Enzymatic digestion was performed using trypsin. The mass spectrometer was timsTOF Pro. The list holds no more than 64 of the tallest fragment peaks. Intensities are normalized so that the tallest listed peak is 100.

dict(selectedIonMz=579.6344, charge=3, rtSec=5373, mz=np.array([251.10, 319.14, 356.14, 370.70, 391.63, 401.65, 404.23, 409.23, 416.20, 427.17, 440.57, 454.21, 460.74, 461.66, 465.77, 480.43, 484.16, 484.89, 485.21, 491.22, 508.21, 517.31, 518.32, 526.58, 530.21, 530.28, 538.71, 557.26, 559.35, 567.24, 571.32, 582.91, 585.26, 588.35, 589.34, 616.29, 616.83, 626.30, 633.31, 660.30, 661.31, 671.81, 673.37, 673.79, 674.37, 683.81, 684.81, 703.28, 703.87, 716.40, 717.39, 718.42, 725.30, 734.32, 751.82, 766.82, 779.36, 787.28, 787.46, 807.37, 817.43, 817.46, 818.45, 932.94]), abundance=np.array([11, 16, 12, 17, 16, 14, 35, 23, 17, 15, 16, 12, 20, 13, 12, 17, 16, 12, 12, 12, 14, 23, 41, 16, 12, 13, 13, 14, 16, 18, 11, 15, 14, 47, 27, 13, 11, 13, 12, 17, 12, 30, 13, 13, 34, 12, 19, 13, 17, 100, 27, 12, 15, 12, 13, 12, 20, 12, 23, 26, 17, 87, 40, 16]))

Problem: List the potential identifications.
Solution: YDLPGNFLTQALTQR
Reliability: high, 99%

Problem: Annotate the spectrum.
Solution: 251.10 is a2, 319.14 is GNF internal, 404.23 is y3, 409.23 is y7++, 416.20 is PGNF internal, 465.77 is y8++, 517.31 is y4, 571.32 is y5-NH3, 588.35 is y5, 660.30 is b6, 673.37 is y12++, 716.40 is y6, 807.37 is b7, 817.46 is y7

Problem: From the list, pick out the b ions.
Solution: b6 and b7.

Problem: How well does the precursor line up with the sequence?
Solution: Calculated m/z 579.6371 implies an error of -4.6 ppm.

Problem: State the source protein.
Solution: E3 UFM1-protein ligase 1 (UFL1, O94874), residues 146 to 160.

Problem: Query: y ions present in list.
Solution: y3, y4, y5, y6, y7, y8 and y12.